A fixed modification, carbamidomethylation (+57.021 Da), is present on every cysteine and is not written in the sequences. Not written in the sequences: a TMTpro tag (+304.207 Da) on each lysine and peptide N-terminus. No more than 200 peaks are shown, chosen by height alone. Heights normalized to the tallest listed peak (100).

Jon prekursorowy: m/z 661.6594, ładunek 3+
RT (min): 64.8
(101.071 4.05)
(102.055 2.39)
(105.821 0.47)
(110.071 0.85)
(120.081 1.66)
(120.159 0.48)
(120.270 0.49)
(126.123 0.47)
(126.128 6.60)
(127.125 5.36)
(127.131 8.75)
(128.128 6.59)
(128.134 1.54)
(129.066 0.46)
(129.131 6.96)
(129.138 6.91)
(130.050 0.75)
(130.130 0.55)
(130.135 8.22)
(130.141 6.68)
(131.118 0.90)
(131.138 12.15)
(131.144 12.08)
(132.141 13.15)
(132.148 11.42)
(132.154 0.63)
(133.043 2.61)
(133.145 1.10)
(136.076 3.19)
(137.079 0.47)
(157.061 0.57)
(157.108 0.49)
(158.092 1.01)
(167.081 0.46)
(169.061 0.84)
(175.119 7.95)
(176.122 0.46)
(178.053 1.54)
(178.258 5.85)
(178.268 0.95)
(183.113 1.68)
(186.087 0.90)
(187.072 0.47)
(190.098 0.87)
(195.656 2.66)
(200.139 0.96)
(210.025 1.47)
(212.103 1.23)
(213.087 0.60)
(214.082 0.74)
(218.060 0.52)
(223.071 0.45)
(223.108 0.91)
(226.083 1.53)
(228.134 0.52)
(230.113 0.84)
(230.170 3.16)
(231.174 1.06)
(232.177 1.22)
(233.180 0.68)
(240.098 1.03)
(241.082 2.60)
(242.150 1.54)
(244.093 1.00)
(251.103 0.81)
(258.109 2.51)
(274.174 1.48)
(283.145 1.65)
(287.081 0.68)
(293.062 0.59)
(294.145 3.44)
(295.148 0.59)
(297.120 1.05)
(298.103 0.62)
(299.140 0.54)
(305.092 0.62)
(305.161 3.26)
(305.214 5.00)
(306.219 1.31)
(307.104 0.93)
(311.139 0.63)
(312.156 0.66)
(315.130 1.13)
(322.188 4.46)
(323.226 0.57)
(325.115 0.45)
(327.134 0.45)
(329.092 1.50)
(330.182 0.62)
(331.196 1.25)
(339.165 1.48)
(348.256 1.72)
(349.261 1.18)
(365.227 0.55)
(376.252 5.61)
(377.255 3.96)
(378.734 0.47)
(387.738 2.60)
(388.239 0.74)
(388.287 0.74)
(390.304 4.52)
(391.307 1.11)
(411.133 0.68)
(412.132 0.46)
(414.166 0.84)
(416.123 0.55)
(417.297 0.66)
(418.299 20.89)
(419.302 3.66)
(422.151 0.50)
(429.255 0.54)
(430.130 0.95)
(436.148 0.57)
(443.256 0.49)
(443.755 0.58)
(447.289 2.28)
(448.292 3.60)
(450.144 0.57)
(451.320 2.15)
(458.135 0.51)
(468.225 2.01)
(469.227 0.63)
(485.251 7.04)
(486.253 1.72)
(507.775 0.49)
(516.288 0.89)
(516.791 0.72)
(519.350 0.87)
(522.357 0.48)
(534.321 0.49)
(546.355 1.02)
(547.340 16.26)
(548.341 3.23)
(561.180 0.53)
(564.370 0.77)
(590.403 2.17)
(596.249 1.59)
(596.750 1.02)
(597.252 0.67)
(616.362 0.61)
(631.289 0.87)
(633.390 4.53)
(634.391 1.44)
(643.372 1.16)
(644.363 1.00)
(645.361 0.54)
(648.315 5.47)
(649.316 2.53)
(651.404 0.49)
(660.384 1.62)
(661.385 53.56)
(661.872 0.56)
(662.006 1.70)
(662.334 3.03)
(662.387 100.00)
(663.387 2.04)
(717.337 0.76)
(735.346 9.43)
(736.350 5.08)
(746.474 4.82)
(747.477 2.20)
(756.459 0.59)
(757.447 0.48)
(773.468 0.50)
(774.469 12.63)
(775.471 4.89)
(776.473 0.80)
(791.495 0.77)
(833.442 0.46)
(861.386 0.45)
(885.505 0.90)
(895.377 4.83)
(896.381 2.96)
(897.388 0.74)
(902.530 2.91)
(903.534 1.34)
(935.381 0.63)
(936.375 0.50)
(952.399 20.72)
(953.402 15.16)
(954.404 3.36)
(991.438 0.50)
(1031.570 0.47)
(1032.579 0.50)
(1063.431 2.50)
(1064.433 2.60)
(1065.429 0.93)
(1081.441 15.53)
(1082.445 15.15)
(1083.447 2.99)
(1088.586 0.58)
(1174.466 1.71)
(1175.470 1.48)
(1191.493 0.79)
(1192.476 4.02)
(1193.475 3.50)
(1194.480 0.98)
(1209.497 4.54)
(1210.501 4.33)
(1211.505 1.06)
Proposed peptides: {"IENLQEGCSYYFR": "99%"}
Elemental formula: C82[13C]7H132N20[15N]2O27S; Calculated monoisotopic mass: 1981.9529 Da; Mass error: +1.8 ppm; Explained intensity: 61%; Backbone bonds with an ion: 11 of 12; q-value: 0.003; Protein: Titin (Ttn, A2ASS6); Species: Mus musculus; Precursor neutral mass: 1981.956 Da
Labelled peaks: 101.071: imm(Q), 102.055: imm(E), 120.081: imm(F), 126.123: tag reporter, 126.128: tag reporter, 127.125: tag reporter, 127.131: tag reporter, 128.128: tag reporter, 128.134: tag reporter, 129.131: tag reporter, 129.138: tag reporter, 130.130: tag reporter, 130.135: tag reporter, 130.141: tag reporter, 131.138: tag reporter, 131.144: tag reporter, 132.141: tag reporter, 132.148: tag reporter, 132.154: tag reporter, 133.043: imm(C(cam)), 133.145: tag reporter, 136.076: imm(Y), 137.079: imm(Y) isotope, 157.108: y1-H2O+, 158.092: y1-NH3+, 169.061: EG-H2O internal, 175.119: y1+, 176.122: y1+ isotope, 187.072: EG internal, 200.139: NL-CO internal, 218.060: GC internal, 223.108: SY-CO internal, 226.083: EN-H2O internal, 228.134: NL internal, 230.113: QE-CO internal, 240.098: QE-H2O internal, 242.150: LQ internal, 244.093: EN internal, 251.103: SY internal, 258.109: QE internal, 283.145: YF-CO internal, 287.081: GCS-H2O internal, 297.120: QEG-H2O internal, 299.140: YY-CO internal, 305.092: GCS internal, 305.161: y2-NH3+, 305.214: cleaved tag, 306.219: cleaved tag isotope, 311.139: YF internal, 315.130: QEG internal, 322.188: y2+, 327.134: YY internal, 390.304: a1+, 391.307: a1+ isotope, 411.133: CSY internal, 414.166: SYY internal, 418.299: b1+, 419.302: b1+ isotope, 468.225: y3-NH3+, 469.227: y3-NH3+ isotope, 485.251: y3+, 486.253: y3+ isotope, 519.350: a2+, 547.340: b2+, 548.341: b2+ isotope, 596.249: y9-H2O++, 596.750: y9-H2O++ isotope, 597.252: y9-H2O++ 2nd isotope, 631.289: y4-NH3+, 633.390: a3+, 634.391: a3+ isotope, 643.372: b3-H2O+, 644.363: b3-NH3+, 645.361: b3-NH3+ isotope, 648.315: y4+, 649.316: y4+ isotope, 717.337: y5-H2O+, 735.346: y5+, 736.350: y5+ isotope, 746.474: a4+, 747.477: a4+ isotope, 756.459: b4-H2O+, 757.447: b4-NH3+, 774.469: b4+, 775.471: b4+ isotope, 776.473: b4+ 2nd isotope, 885.505: b5-NH3+, 895.377: y6+, 896.381: y6+ isotope, 897.388: y6+ 2nd isotope, 902.530: b5+, 903.534: b5+ isotope, 952.399: y7+, 953.402: y7+ isotope, 954.404: y7+ 2nd isotope, 1031.570: b6+, 1032.579: b6+ isotope, 1063.431: y8-H2O+, 1064.433: y8-H2O+ isotope, 1065.429: y8-H2O+ 2nd isotope, 1081.441: y8+, 1082.445: y8+ isotope, 1083.447: y8+ 2nd isotope, 1088.586: b7+, 1191.493: y9-H2O+, 1192.476: y9-NH3+, 1193.475: y9-NH3+ isotope, 1194.480: y9-NH3+ 2nd isotope, 1209.497: y9+, 1210.501: y9+ isotope, 1211.505: y9+ 2nd isotope

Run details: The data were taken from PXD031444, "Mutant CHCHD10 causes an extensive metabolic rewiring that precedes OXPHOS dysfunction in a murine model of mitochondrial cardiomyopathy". Sample source (organism): Mus musculus. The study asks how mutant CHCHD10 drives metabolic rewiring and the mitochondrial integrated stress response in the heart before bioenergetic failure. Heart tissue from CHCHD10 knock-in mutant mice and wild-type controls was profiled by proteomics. Experimental condition: material: heart. Peptides were produced with trypsin as the protease. Spectra were acquired by HCD fragmentation; the instrument was Orbitrap Fusion Lumos.